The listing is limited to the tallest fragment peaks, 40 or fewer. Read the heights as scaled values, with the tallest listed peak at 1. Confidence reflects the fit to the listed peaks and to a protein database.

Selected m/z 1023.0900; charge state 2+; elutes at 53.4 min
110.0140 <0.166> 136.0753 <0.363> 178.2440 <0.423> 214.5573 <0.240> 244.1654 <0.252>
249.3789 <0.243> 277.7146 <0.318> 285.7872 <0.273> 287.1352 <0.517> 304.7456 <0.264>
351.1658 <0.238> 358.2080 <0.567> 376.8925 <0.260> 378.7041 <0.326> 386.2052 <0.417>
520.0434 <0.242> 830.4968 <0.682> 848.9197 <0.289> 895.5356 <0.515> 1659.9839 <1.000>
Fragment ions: 244.17 = y2; 895.54 = y8; 1659.98 = y15; 830.50 = y15(2+); 287.14 = b4; 386.21 = b5; 358.21 = a5
Peptide candidates: {"TGAGVPEILQAIVERVPAPK": 0.60, "something unlisted": 0.40}
Observed mass: 2044.165 Da

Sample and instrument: Material from Prevotella intermedia ATCC 25611 = DSM 20706 was analysed. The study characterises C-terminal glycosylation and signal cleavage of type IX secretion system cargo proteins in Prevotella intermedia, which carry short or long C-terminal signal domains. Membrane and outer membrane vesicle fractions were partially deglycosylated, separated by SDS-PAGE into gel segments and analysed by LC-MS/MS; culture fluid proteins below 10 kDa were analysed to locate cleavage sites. Sample conditions: strain: ATCC 25611; medium: brain-heart infusion and tryptic soy broth with hemin, vitamin K and cysteine; time: 24 h growth. Proteins were proteolysed with trypsin. Measured on Orbitrap Fusion Lumos.